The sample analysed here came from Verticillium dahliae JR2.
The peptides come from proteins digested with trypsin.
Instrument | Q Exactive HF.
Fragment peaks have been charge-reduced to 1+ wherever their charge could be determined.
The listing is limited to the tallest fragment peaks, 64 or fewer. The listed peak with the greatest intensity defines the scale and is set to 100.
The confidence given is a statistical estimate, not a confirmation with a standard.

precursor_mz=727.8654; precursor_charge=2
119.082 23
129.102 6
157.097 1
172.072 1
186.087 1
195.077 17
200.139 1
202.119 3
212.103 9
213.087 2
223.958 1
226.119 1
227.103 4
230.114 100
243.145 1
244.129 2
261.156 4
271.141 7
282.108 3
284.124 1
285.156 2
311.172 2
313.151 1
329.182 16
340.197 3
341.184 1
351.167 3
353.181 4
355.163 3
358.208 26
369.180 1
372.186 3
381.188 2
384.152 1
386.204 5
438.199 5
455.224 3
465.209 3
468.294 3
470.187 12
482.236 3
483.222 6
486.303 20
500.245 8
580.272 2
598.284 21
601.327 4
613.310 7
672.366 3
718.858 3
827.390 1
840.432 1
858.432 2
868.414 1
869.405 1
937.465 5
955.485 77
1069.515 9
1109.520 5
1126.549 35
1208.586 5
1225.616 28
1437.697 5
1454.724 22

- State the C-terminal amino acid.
  Lysine [K].

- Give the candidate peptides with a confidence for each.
  TQVGNPEGADKPNK (99%)

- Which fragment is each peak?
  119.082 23 [?]
129.102 6 [y1-H2O]
157.097 1 [internal VG]
172.072 1 [internal GN]
186.087 1 [?]
195.077 17 [?]
200.139 1 [?]
202.119 3 [a2]
212.103 9 [b2-H2O]
213.087 2 [b2-NH3]
223.958 1 [?]
226.119 1 [?]
227.103 4 [internal PE]
230.114 100 [b2]
243.145 1 [y2-H2O]
244.129 2 [y2-NH3]
261.156 4 [y2]
271.141 7 [internal VGN]
282.108 3 [?]
284.124 1 [internal PEG]
285.156 2 [internal QVG]
311.172 2 [b3-H2O]
313.151 1 [?]
329.182 16 [b3]
340.197 3 [y3-H2O]
341.184 1 [y3-NH3]
351.167 3 [?]
353.181 4 [?]
355.163 3 [internal PEGA]
358.208 26 [y3]
369.180 1 [b4-NH3]
372.186 3 [internal GADK]
381.188 2 [?]
384.152 1 [?]
386.204 5 [b4]
438.199 5 [?]
455.224 3 [internal DKPN]
465.209 3 [?]
468.294 3 [y4-H2O]
470.187 12 [internal PEGAD]
482.236 3 [b5-H2O]
483.222 6 [b5-NH3]
486.303 20 [y4]
500.245 8 [b5]
580.272 2 [b6-NH3]
598.284 21 [internal PEGADK]
601.327 4 [y5]
613.310 7 [y12++]
672.366 3 [y6]
718.858 3 [precursor-H2O++]
827.390 1 [?]
840.432 1 [?]
858.432 2 [y8]
868.414 1 [?]
869.405 1 [?]
937.465 5 [y9-H2O]
955.485 77 [y9]
1069.515 9 [?]
1109.520 5 [y11-NH3]
1126.549 35 [y11]
1208.586 5 [y12-NH3]
1225.616 28 [y12]
1437.697 5 [?]
1454.724 22 [precursor]

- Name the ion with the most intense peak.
  That peak, m/z 230.114, is b2: the first 2 residues (TQ), charge 1+.